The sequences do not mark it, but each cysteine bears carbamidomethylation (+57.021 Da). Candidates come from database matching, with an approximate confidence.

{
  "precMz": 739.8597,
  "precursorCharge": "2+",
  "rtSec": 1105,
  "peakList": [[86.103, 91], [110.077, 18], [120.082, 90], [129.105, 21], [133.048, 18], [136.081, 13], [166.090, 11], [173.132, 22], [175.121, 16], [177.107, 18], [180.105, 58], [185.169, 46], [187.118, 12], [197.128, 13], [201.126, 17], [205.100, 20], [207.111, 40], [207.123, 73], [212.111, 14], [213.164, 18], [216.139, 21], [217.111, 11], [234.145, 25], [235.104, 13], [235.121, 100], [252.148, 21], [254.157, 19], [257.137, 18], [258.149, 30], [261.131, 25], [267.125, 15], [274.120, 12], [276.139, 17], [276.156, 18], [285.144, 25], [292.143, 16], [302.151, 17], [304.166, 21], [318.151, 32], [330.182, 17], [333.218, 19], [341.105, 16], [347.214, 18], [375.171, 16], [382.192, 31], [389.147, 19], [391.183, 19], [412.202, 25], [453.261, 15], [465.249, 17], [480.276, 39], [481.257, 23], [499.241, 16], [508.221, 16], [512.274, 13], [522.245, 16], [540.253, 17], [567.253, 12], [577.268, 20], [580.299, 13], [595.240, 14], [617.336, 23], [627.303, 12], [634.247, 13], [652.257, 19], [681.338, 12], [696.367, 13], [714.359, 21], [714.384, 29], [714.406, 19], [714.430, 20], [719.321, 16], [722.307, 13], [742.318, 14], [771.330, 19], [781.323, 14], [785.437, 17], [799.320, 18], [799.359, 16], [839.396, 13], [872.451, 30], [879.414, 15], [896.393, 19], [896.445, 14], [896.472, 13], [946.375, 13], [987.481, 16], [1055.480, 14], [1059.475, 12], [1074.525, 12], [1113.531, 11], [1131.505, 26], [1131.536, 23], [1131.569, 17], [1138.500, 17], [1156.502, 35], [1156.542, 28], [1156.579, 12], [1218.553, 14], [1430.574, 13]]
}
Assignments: [(120.08, "imm. F"), (173.13, "a2"), (201.13, "b2"), (216.14, "y2-H2O"), (217.11, "y2-NH3"), (234.15, "y2"), (330.18, "b3-H2O"), (333.22, "y3"), (480.28, "y4"), (481.26, "int PHFV"), (617.34, "y5"), (696.37, "y6-H2O"), (714.38, "y6"), (785.44, "y7"), (872.45, "y8"), (987.48, "y9"), (1074.53, "y10"), (1113.53, "y11-H2O"), (1131.54, "y11")]
Rank 1: ISFGSDSAPHFVSK
Confidence in the match: secure, 99%
Formula: C67H99N17O21 | Calculated mass: 1477.7201 Da | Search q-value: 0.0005 | Precursor neutral mass: 1477.705 Da | Order not fixed by the main ion series: I1-S2, S13-K14

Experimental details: The study profiles the whole proteomes of 7 Helicobacter pylori strains by LC-MS/MS. It searches the data against a non-redundant tryptic peptide database built from 52 sequenced H. pylori genomes, so that strains without a sequenced genome can also be analysed. Strains are clustered by proteome profile and compared with genome-based clustering, and phosphorylation sites are identified. Conditions of this sample: organism: Helicobacter pylori. The peptides result from digestion with trypsin.